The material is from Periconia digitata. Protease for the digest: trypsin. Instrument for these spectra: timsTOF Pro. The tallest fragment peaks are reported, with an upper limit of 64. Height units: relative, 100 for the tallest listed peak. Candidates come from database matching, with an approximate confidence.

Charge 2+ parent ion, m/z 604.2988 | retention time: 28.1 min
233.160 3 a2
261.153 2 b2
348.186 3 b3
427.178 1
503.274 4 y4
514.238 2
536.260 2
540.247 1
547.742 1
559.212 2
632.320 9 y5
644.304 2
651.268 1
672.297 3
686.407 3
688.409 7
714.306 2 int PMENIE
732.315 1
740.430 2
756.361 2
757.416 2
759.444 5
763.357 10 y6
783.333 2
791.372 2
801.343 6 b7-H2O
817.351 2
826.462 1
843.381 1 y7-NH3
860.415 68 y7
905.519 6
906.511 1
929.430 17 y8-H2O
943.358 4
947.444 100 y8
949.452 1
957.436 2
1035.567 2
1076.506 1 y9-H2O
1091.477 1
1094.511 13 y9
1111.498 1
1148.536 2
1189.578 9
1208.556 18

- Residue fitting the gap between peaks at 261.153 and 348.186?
  With a residue mass of 87.032, serine (S) matches the gap of 87.033.

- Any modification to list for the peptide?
  No, none.

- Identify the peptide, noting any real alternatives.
  LFSPMENIEK, probability 99%

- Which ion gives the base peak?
  The ion y8 accounts for m/z 947.444: the last 8 residues (SPMENIEK), charge 1+.